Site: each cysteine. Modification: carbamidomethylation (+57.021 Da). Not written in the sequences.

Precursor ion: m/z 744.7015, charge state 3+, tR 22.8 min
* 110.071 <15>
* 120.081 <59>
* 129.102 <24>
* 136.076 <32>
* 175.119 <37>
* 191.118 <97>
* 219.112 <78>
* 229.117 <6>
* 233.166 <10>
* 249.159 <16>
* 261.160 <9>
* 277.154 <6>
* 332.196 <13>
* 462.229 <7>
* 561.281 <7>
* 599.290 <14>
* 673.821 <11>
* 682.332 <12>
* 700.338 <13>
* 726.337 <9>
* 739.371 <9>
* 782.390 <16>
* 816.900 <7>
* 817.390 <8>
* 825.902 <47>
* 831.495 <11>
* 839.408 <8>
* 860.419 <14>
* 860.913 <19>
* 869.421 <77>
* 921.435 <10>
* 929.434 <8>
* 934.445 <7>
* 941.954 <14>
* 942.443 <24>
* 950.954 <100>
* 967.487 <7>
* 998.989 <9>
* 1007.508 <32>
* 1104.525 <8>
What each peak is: 175.119 is y1, 462.229 is y4, 599.290 is y5, 700.338 is y6, 561.281 is y9²⁺, 682.332 is y11²⁺, 782.390 is y13²⁺, 825.902 is y14²⁺, 869.421 is y15²⁺, 950.954 is y16²⁺, 219.112 is b2, 332.196 is b3, 839.408 is y7-NH3, 1104.525 is y9-NH3, 673.821 is y11-NH3²⁺, 816.900 is y14-H2O²⁺, 817.390 is y14-NH3²⁺, 860.419 is y15-H2O²⁺, 860.913 is y15-NH3²⁺, 941.954 is y16-H2O²⁺, 942.443 is y16-NH3²⁺, 998.989 is y17-NH3²⁺, 191.118 is a2, 233.166 is int FI-CO, 249.159 is int IY-CO, 261.160 is int FI, 277.154 is int IY, 110.071 is immonium H, 120.081 is immonium F, 136.076 is immonium Y
Best candidate: AFIYSSSLNQHQRTHTGER
Estimated confidence: 0.99
Precursor error: -0.2 ppm
Measured neutral mass: 2231.083 Da

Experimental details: Tandem mass spectra were obtained by HCD. The sample consists of synthetic peptides.